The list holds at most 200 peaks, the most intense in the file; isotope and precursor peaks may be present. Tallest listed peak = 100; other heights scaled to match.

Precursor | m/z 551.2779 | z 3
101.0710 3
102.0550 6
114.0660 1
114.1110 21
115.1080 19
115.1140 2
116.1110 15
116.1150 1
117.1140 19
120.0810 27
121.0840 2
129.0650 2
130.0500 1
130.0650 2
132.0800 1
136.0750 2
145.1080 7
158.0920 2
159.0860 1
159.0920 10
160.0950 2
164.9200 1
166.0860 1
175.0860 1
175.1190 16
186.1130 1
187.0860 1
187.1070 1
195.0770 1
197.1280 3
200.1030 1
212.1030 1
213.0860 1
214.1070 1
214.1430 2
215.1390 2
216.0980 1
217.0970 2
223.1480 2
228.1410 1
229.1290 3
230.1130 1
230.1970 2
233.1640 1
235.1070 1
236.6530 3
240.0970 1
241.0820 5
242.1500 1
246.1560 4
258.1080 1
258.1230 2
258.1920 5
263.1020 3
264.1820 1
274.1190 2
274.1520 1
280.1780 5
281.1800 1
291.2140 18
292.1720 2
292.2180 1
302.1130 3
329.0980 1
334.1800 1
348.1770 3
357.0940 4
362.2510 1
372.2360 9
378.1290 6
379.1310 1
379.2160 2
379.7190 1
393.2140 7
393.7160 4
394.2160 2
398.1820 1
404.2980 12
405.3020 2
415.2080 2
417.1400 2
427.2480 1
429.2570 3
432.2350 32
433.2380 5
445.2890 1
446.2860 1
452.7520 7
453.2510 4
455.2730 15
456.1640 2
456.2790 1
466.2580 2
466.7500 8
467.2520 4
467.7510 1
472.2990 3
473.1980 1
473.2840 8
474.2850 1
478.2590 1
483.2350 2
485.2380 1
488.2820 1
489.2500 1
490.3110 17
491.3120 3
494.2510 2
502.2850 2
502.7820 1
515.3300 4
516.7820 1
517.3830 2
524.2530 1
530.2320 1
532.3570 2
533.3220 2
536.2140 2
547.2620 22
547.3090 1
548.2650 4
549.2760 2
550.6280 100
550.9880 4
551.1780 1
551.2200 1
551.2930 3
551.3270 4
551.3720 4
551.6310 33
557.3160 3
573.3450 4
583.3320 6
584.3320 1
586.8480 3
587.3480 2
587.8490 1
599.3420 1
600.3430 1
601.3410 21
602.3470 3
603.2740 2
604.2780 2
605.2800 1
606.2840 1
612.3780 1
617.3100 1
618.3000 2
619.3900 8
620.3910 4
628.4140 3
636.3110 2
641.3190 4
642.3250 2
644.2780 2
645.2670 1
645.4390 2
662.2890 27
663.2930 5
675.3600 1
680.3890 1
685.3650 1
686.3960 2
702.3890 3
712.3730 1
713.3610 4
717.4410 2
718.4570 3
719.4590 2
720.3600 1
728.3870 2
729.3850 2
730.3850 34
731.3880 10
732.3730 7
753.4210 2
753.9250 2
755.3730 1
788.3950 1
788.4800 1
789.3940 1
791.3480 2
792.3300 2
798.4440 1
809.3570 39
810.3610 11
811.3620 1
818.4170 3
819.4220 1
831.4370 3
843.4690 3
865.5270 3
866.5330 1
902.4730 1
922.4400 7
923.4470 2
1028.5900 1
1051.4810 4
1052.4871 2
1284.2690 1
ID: [+144.1021]-LNTQEIFDDWAR
Conf.: very high
Also possible: nothing close
Molecular formula: C71[13C]3H110N19[15N]O23
Monoisotopic mass: 1650.8124 Da
Precursor error: -0.3 ppm
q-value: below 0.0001
Source protein: Cytoplasmic dynein 1 heavy chain 1 (Dync1h1, Q9JHU4)
Protein positions: 691-702
Residues whose order the peaks leave open: none
Labelled peaks: imm(Q) 101.0710; imm(E) 102.0550; tag reporter 114.1110; tag reporter 115.1080; tag reporter 115.1140; tag reporter 116.1110; tag reporter 116.1150; tag reporter 117.1140; imm(F) 120.0810; imm(F) iso1 121.0840; intact tag 145.1080; y1-NH3 158.0920; imm(W) 159.0920; imm(W) iso1 160.0950; y1 175.1190; int TQ-H2O 212.1030; int NT 216.0980; y2-NH3 229.1290; int TQ 230.1130; a1 230.1970; int FD-CO 235.1070; int QE-H2O 240.0970; y2 246.1560; int QE 258.1080; int WA 258.1230; b1 258.1920; int FD 263.1020; int DW-CO 274.1190; int DW 302.1130; b2 372.2360; int FDD 378.1290; int FDD iso1 379.1310; y3-NH3 415.2080; int DDW 417.1400; y3 432.2350; y3 iso1 433.2380; a3 445.2890; b3-H2O 455.2730; b3-H2O iso1 456.2790; int NTQE 473.1980; b3 473.2840; b3 iso1 474.2850; y4-NH3 530.2320; y4 547.2620; y4 iso1 548.2650; a4 573.3450; b4-H2O 583.3320; b4-H2O iso1 584.3320; b4 601.3410; b4 iso1 602.3470; y5-H2O 644.2780; y5-NH3 645.2670; y5 662.2890; y5 iso1 663.2930; a5 702.3890; b5-H2O 712.3730; b5-NH3 713.3610; b5 730.3850; b5 iso1 731.3880; y6-H2O 791.3480; y6-NH3 792.3300; y6 809.3570; y6 iso1 810.3610; y6 iso2 811.3620; b6 843.4690; y7 922.4400; y7 iso1 923.4470; y8 1051.4810; y8 iso1 1052.4871

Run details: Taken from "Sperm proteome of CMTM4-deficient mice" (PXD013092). The sample was prepared from Mus musculus. Sample details: material: sperm; itraq mix: Cmtm4 knockout and wild type. The proteins were cleaved with trypsin. Note that the instrument was Q Exactive.